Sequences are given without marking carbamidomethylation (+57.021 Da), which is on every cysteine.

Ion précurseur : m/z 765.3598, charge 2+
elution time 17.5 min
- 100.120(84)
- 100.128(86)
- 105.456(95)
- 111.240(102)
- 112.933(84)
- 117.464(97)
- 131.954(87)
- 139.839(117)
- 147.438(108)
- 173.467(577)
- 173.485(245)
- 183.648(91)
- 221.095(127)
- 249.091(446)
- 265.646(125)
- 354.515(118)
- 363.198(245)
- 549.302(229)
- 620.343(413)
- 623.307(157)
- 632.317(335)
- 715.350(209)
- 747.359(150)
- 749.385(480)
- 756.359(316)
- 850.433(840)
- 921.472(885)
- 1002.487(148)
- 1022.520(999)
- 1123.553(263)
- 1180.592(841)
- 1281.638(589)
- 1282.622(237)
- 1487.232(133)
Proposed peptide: M[Oxidation]TTGTTATEASVTSR
Assignment confidence: secure
Competing matches: none
Modified residues: oxidation on M1 | Molecular formula: C59H104N18O27S | Monoisotopic mass: 1528.7039 Da | Mass error: +0.7 ppm | Intensity explained: 70% | Precursor neutral mass: 1528.705 Da | Order taken from the database: M1-T2, S11-V12, T13-R15
Peak identities: 221.095: a(2); 249.091: b(2); 363.198: y(3); 549.302: y(5); 620.343: y(6); 632.317: y(13)-H2O 2+; 749.385: y(7); 756.359: precursor-H2O 2+; 850.433: y(8); 921.472: y(9); 1022.520: y(10); 1123.553: y(11); 1180.592: y(12); 1281.638: y(13)

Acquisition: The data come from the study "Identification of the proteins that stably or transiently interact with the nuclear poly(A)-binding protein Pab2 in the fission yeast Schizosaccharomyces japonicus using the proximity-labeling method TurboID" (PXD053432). The material is from Schizosaccharomyces japonicus. Experimental condition: material: vegetative cells; genotype: Pab2-TurboID fusion; treatment: bait: Pab2-TurboID proximity labeling; extract: streptavidin enrichment of biotinylated proteins. For digestion, trypsin was used. Instrument: Orbitrap Fusion, HCD.